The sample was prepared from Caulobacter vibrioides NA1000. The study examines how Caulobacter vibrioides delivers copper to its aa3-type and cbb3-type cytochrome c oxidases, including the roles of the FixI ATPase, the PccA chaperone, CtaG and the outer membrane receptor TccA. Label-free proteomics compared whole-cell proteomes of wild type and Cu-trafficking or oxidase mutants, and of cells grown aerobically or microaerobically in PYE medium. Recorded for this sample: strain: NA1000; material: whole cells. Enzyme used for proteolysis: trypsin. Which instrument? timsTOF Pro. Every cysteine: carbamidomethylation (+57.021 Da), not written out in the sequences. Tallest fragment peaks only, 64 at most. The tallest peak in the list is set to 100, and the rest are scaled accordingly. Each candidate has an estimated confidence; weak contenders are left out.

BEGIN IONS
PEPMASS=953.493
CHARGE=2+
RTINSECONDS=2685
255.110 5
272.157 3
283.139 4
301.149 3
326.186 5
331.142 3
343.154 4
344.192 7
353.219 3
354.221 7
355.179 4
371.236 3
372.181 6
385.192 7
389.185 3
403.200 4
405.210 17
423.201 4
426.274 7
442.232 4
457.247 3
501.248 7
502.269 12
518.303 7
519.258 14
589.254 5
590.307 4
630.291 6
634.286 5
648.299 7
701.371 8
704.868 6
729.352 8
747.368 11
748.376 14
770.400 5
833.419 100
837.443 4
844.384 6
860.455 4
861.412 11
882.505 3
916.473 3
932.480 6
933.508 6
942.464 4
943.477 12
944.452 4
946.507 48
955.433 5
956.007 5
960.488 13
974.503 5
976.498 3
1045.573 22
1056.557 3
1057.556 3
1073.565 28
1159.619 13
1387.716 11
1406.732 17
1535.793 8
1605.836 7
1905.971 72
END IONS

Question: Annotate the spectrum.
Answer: 405.21 y3, 833.42 y7, 946.51 y8, 1045.57 y9, 1159.62 y10, 1387.72 y12, 1605.84 y14, 301.15 b4, 519.26 b6, 634.29 b7, 747.37 b8, 861.41 b9, 960.49 b10, 1073.57 b11, 882.51 y8-64, 916.47 y17-17(2+), 283.14 b4-18, 501.25 b6-18, 729.35 b8-18, 844.38 b9-17, 942.46 b10-18, 932.48 a10, 1905.97 prec, 442.23 internal DLNV, 457.25 internal VLPM(ox)

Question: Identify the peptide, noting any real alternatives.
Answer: GGVSAFDLNVLPM(ox)AITER, 99%

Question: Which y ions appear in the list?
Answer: y3, y7, y8, y9, y10, y12 and y14.

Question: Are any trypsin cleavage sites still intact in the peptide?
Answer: No missed sites.